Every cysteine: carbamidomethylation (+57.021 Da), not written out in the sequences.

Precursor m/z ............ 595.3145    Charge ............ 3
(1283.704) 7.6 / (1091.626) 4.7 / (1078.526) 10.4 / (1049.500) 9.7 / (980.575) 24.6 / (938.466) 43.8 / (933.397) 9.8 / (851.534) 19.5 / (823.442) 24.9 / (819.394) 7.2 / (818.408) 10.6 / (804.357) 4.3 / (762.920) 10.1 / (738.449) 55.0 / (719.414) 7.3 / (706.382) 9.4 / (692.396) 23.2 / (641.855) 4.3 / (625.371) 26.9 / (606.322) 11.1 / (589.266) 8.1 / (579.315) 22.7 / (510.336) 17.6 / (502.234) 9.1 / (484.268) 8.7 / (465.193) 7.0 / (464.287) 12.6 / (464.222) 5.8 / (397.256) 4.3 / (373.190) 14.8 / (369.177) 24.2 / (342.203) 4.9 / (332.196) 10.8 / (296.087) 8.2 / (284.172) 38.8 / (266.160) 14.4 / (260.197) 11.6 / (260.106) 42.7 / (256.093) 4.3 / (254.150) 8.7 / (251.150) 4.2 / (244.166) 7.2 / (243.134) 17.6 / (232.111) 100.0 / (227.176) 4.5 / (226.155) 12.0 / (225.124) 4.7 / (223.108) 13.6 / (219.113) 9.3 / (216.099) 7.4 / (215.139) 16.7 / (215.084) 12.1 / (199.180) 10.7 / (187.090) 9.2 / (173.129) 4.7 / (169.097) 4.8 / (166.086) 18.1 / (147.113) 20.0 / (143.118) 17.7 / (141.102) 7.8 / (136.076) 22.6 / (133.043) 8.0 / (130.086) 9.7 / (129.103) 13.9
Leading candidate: CVLESSQEILDLIHK
Confidence in the match: very high
Molecular formula: C77H130N20O26S; Calculated mass: 1782.9186 Da; Mass error: +1.7 ppm; Matched intensity: 56%; Source protein: TATA-binding protein-associated factor 172 (BTAF1, O14981); Location: 571-585; Protein's organism: Homo sapiens; Measured neutral mass: 1782.922 Da
Peaks accounted for:
(1283.704) 7.6 "?" / (1091.626) 4.7 "?" / (1078.526) 10.4 "?" / (1049.500) 9.7 "?" / (980.575) 24.6 "y_8" / (938.466) 43.8 "?" / (933.397) 9.8 "b_8" / (851.534) 19.5 "y_7" / (823.442) 24.9 "?" / (819.394) 7.2 "?" / (818.408) 10.6 "?" / (804.357) 4.3 "b_7" / (762.920) 10.1 "y_13^2+" / (738.449) 55.0 "y_6" / (719.414) 7.3 "?" / (706.382) 9.4 "y_12^2+" / (692.396) 23.2 "?" / (641.855) 4.3 "y_11^2+" / (625.371) 26.9 "y_5" / (606.322) 11.1 "?" / (589.266) 8.1 "b_5" / (579.315) 22.7 "?" / (510.336) 17.6 "y_4" / (502.234) 9.1 "b_4" / (484.268) 8.7 "?" / (465.193) 7.0 "?" / (464.287) 12.6 "?" / (464.222) 5.8 "?" / (397.256) 4.3 "y_3" / (373.190) 14.8 "b_3" / (369.177) 24.2 "?" / (342.203) 4.9 "VLE internal" / (332.196) 10.8 "?" / (296.087) 8.2 "?" / (284.172) 38.8 "y_2" / (266.160) 14.4 "y_2-H2O" / (260.197) 11.6 "?" / (260.106) 42.7 "b_2" / (256.093) 4.3 "?" / (254.150) 8.7 "?" / (251.150) 4.2 "IH internal" / (244.166) 7.2 "?" / (243.134) 17.6 "LE internal" / (232.111) 100.0 "a_2" / (227.176) 4.5 "IL internal" / (226.155) 12.0 "?" / (225.124) 4.7 "LE-H2O internal" / (223.108) 13.6 "?" / (219.113) 9.3 "?" / (216.099) 7.4 "SQ internal" / (215.139) 16.7 "LE-CO internal" / (215.084) 12.1 "?" / (199.180) 10.7 "IL-CO internal" / (187.090) 9.2 "?" / (173.129) 4.7 "?" / (169.097) 4.8 "?" / (166.086) 18.1 "?" / (147.113) 20.0 "y_1" / (143.118) 17.7 "?" / (141.102) 7.8 "?" / (136.076) 22.6 "?" / (133.043) 8.0 "a_1" / (130.086) 9.7 "y_1-NH3" / (129.103) 13.9 "y_1-H2O"

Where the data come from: The sample was prepared from Homo sapiens. Ion dissociation was performed by HCD.